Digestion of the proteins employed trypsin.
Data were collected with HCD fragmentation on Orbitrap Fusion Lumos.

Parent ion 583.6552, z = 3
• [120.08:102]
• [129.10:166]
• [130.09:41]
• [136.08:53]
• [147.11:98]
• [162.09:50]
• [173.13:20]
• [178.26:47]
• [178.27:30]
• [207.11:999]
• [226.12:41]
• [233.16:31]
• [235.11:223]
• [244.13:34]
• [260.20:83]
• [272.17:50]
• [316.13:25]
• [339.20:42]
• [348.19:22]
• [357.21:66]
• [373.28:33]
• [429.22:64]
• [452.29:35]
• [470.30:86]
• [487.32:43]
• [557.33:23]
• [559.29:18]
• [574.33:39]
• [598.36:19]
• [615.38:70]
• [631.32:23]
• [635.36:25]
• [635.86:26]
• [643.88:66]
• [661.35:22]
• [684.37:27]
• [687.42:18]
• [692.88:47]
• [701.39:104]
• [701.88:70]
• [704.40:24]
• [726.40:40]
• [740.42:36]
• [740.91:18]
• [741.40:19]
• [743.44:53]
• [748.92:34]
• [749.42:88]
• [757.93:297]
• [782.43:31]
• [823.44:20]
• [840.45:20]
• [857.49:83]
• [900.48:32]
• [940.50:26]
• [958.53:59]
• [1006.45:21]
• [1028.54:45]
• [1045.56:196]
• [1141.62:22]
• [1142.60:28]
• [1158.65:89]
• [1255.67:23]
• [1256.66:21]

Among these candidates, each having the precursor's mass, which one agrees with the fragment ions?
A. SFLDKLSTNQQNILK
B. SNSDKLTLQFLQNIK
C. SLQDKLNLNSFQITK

Answer: A (SFLDKLSTNQQNILK). b and y ions that find a matching peak: 16 for A, 3 for B and 1 for C.

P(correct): 0.99
Fragment annotation: Imm-F = 120.08 | y1-18 = 129.10 | y1-17 = 130.09 | y1 = 147.11 | a2 = 207.11 | b2 = 235.11 | int(DK) = 244.13 | y2 = 260.20 | b3 = 348.19 | int(LDK) = 357.21 | y3 = 373.28 | y4-17 = 470.30 | y4 = 487.32 | y5-17 = 598.36 | y5 = 615.38 | y11-17^2 = 635.36 | y11-17^2 isotope = 635.86 | y11^2 = 643.88 | y12-17^2 = 692.88 | y12^2 = 701.39 | b6 = 704.40 | y6 = 743.44 | y13-18^2 = 748.92 | y13-17^2 = 749.42 | y13^2 = 757.93 | y7-17 = 840.45 | y7 = 857.49 | y8 = 958.53 | y9-17 = 1028.54 | y9 = 1045.56 | y10-17 = 1141.62 | y10 = 1158.65